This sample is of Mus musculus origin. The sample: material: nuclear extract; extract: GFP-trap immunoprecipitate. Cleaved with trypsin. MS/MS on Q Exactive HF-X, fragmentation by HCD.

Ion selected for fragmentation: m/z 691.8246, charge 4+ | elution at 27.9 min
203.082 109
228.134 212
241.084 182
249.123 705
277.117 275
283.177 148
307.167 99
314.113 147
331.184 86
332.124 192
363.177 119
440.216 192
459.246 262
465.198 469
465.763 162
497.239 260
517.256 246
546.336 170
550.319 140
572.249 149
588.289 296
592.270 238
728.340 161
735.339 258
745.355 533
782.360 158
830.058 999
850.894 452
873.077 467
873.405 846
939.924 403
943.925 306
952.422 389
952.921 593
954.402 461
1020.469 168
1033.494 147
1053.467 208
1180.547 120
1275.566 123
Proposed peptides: {"FEGGRKPDSWDGNREPGPGHEHFR": "90%"}
PTMs: none
Precursor error: +1.5 ppm
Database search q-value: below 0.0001
Residues the ladder does not order: G3-D11, G12-E15, P16-G17, P18-G19, H22-R24
Labelled peaks: a2 = 249.123, b2 = 277.117, y5^2 = 363.177, y7^2 = 440.216, y3 = 459.246, y13^3 = 497.239, y9^2 = 517.256, y4 = 588.289, y13^2 = 745.355, y22^3 = 830.058, y23^3 = 873.077, y23^3+i = 873.405, b19^2 = 1020.469, y9 = 1033.494, b11 = 1275.566